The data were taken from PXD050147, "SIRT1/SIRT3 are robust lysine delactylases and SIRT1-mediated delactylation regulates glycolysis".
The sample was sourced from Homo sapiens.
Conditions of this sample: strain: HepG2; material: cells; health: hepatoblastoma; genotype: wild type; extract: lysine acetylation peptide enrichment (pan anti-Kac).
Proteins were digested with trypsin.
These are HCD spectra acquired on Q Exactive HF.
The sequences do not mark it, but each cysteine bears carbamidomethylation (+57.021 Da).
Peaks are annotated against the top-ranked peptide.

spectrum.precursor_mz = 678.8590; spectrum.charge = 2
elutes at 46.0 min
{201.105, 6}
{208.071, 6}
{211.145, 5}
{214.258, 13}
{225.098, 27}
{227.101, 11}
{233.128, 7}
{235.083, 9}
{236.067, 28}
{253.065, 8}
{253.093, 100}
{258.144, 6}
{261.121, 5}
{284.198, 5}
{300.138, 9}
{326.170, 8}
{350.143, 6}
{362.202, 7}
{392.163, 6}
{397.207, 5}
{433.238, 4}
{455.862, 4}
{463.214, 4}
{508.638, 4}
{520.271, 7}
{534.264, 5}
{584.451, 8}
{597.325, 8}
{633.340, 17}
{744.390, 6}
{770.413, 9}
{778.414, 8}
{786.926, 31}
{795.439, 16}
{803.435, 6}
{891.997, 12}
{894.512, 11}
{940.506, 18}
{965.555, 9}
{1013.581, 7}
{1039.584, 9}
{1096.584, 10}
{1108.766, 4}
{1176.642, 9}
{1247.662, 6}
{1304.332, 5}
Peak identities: [(795.439, "y7"), (894.512, "y8"), (965.555, "y9"), (1096.584, "y10"), (597.325, "y11++"), (261.121, "b2"), (392.163, "b3"), (778.414, "y7-NH3"), (1176.642, "y11-NH3"), (233.128, "a2")]
Rank 1: YPMAVGLNK[+42.0106]GHK (85%)
Molecular formula: C61H97N17O16S
Share of listed intensity explained: 17%
Backbone bonds with an ion: 5 of 11
Observed mass: 1355.703 Da